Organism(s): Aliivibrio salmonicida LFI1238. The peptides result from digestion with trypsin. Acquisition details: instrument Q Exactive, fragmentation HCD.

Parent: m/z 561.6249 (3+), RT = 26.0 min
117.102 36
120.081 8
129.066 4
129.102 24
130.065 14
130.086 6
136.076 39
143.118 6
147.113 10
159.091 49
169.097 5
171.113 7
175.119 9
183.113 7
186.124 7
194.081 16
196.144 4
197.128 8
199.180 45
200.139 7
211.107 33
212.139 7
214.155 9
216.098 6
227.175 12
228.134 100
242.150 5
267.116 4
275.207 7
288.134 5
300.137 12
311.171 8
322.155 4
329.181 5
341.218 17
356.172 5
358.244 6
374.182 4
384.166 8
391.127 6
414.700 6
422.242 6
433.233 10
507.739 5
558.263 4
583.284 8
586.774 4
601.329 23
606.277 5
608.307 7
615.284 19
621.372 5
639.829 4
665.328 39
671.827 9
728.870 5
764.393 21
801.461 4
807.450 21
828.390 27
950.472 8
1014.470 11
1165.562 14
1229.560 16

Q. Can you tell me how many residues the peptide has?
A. Its length is 15 residues.

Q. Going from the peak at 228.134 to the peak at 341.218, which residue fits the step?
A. The match is leucine or isoleucine (L/I): gap 113.084, residue mass 113.084.

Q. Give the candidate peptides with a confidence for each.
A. VQIIGGTWYGGEM[Oxidation]KK
Conf.: very strong, 99%
Alternative assignments: nothing close

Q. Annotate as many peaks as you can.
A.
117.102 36 ?
120.081 8 ?
129.066 4 ?
129.102 24 y1-H2O
130.065 14 ?
130.086 6 y1-NH3
136.076 39 imm(Y)
143.118 6 internal IG-CO
147.113 10 y1
159.091 49 imm(W)
169.097 5 ?
171.113 7 internal IG
175.119 9 ?
183.113 7 ?
186.124 7 ?
194.081 16 ?
196.144 4 ?
197.128 8 ?
199.180 45 internal II-CO
200.139 7 a2
211.107 33 b2-NH3
212.139 7 ?
214.155 9 internal QI-CO
216.098 6 internal GGT
227.175 12 internal II
228.134 100 b2
242.150 5 internal QI
267.116 4 ?
275.207 7 y2
288.134 5 internal TW
300.137 12 ?
311.171 8 ?
322.155 4 ?
329.181 5 internal IGGT
341.218 17 b3
356.172 5 ?
358.244 6 y3-CH4SO
374.182 4 ?
384.166 8 ?
391.127 6 internal GGEM[Oxidation]
414.700 6 y7^2
422.242 6 y3
433.233 10 ?
507.739 5 y8^2
558.263 4 y9^2
583.284 8 y11-CH4SO^2
586.774 4 y10^2
601.329 23 y6-CH4SO
606.277 5 y11-H2O^2
608.307 7 y5
615.284 19 y11^2
621.372 5 ?
639.829 4 y12-CH4SO^2
665.328 39 y6
671.827 9 y12^2
728.870 5 ?
764.393 21 y7-CH4SO
801.461 4 ?
807.450 21 ?
828.390 27 y7
950.472 8 y8-CH4SO
1014.470 11 y8
1165.562 14 y11-CH4SO
1229.560 16 y11

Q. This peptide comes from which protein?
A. Phosphoenolpyruvate carboxykinase (ATP) (pckA, B6EGP7), residues 199 to 213.

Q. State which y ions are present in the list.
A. y1, y2, y3, y5, y6, y7, y8, y9, y10, y11 and y12.

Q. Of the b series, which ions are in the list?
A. b2 and b3.